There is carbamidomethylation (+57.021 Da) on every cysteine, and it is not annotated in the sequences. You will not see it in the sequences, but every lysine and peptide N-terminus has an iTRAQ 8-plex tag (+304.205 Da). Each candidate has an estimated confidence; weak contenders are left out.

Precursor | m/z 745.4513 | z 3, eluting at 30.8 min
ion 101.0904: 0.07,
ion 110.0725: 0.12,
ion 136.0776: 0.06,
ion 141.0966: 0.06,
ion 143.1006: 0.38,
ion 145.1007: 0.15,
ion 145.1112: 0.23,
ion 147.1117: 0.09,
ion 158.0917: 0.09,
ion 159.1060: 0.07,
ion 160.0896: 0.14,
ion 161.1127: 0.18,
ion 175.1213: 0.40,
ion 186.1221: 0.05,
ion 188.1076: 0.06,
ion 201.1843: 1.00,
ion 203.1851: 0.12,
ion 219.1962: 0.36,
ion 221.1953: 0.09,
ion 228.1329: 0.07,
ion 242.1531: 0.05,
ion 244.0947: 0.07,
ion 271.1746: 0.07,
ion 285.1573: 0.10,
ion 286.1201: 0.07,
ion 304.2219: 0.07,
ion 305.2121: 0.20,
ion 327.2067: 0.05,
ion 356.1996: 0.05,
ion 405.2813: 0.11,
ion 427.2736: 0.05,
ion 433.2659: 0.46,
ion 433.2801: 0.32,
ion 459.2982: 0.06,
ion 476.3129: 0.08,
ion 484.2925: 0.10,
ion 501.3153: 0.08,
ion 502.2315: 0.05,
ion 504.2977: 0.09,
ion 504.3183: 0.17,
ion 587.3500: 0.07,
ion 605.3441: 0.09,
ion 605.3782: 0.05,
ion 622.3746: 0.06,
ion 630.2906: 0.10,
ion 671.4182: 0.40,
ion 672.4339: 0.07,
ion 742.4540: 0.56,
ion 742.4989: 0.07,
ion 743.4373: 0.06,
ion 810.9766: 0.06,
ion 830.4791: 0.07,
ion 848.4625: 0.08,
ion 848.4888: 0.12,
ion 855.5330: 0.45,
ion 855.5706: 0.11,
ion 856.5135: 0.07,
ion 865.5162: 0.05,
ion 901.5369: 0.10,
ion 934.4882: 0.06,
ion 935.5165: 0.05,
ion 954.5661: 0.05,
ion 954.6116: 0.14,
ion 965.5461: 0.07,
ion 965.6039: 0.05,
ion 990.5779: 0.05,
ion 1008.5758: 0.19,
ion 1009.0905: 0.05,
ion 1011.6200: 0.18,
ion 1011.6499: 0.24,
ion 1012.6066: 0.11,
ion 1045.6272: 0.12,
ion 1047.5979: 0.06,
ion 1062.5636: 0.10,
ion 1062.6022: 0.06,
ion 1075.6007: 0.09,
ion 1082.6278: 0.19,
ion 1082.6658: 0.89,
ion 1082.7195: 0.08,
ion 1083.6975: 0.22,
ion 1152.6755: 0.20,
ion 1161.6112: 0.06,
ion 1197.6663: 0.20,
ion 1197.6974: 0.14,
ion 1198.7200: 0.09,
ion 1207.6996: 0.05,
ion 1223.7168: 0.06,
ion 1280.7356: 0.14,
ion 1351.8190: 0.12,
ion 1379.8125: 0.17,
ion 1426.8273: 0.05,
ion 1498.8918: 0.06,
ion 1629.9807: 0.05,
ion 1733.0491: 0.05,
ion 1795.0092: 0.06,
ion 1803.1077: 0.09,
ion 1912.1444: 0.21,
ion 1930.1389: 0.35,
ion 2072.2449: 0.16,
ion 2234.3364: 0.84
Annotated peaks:
175.1213	y1
501.3153	y4
671.4182	y6
742.4540	y7
855.5330	y8
954.6116	y9
1011.6200	y10
1082.6658	y11
1197.6974	y12
1629.9807	y13
901.5369	y15++
433.2659	b1
504.3183	b2
605.3441	b3
1152.6755	b5
1223.7168	b6
1280.7356	b7
1379.8125	b8
810.9766	b11++
158.0917	y1-NH3
271.1746	y2-NH3
484.2925	y4-NH3
587.3500	b3-H2O
1930.1389	b14-NH3
965.5461	b14-NH3++
405.2813	a1
476.3129	a2
2234.3364	precursor
228.1329	AGV internal
305.2121	whole tag
Plausible peptides:
1) QATKDAGVIAGLNVLR (0.99)
Mods: only the fixed ones; Elemental formula: C84[13C]14H172N28[15N]2O28; Calculated mass: 2233.3368 Da; Precursor mass error: -2.1 ppm; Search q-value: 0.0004; Neutral mass: 2233.332 Da; Stretches of unproven order: N13-L15

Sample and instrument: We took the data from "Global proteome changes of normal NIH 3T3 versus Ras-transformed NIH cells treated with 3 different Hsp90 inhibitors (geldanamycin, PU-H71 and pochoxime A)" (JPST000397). The sample was obtained from Mus musculus. The sample: material: cultured fibroblast cells; time: 24 h treatment; medium: DMEM with 10% fetal bovine serum; mixed in run: normal NIH-3T3 and Ras-transformed NIH-3T3 cells treated with vehicle (DMSO), geldanamycin, PU-H71 or pochoxime A. Proteolysis: trypsin. Which instrument? TripleTOF 5600.